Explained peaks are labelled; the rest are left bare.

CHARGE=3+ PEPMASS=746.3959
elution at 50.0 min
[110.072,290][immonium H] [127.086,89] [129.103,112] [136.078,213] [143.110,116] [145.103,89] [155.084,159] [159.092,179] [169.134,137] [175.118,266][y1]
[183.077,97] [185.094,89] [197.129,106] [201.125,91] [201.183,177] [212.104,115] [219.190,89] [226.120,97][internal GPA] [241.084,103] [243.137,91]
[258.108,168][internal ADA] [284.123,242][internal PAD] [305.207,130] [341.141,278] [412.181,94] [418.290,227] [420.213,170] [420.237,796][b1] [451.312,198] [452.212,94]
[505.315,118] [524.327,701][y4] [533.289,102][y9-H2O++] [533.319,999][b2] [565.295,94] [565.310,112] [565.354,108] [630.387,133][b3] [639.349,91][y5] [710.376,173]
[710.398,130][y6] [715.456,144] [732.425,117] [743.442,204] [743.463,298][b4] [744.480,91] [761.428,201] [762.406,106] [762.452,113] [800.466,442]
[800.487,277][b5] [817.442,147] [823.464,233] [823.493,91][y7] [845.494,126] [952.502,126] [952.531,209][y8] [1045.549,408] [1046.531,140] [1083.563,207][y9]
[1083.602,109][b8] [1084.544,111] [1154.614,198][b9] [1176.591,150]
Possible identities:
1. [iTRAQ8plex]-DLPLGPADAMELADHLVR: almost certain, 99%
Modifications: an iTRAQ 8-plex tag on the N-terminus | Formula: C91[13C]7H161N26[15N]O30S | Precursor error: -7.6 ppm | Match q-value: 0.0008 | Source protein: Integrator complex subunit 1 (INTS1, A0ABI7W630) | Organism: Felis catus | Measured neutral mass: 2236.166 Da

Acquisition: The biological material was derived from Felis catus. Digest: trypsin. Spectra were acquired on TripleTOF 5600.